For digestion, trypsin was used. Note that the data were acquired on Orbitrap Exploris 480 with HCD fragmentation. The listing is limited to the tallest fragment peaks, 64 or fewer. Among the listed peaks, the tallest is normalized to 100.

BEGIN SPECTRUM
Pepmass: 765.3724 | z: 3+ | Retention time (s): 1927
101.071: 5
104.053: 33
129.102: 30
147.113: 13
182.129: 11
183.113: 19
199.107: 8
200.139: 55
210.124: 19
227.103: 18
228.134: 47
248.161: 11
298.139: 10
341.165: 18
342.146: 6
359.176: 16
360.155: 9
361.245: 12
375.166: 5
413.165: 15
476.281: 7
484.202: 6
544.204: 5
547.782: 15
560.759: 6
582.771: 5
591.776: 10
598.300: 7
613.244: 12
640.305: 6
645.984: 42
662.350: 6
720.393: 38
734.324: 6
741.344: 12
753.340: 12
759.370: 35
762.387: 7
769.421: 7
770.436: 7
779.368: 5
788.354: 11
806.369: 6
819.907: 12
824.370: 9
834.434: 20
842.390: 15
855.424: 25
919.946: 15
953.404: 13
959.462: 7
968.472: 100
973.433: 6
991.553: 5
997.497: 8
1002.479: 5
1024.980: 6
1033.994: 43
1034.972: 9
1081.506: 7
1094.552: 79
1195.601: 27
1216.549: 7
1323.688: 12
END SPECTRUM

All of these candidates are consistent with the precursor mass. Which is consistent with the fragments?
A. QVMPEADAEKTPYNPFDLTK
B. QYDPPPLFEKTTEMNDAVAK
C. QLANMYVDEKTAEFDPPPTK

Candidate A. Matched fragment ions of the b and y series: 20 for A, 1 for B and 2 for C.

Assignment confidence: 99%
Peak annotations: 101.071 (a1+); 104.053 (immonium M); 129.102 (y1-H2O+); 147.113 (y1+); 199.107 (int TP); 200.139 (a2+); 210.124 (b2-H2O+); 227.103 (int PE); 228.134 (b2+); 248.161 (y2+); 298.139 (int PEA); 341.165 (b3-H2O+); 342.146 (b3-NH3+); 359.176 (b3+); 360.155 (int PFD); 361.245 (y3+); 375.166 (int PYN); 413.165 (int PEAD); 484.202 (int PEADA); 547.782 (y9++); 591.776 (b11-H2O++); 598.300 (y10++); 613.244 (int PEADAE); 640.305 (b12-H2O++); 645.984 (y17+++); 662.350 (y11++); 720.393 (y6+); 759.370 (parent-H2O+++); 762.387 (y13++); 819.907 (y14++); 824.370 (b8-H2O+); 834.434 (y7+); 855.424 (y15++); 919.946 (y16++); 953.404 (b9-H2O+); 959.462 (y17-H2O++); 968.472 (y17++); 997.497 (y8+); 1024.980 (y18-H2O++); 1033.994 (y18++); 1081.506 (b10-H2O+); 1094.552 (y9+); 1195.601 (y10+); 1323.688 (y11+)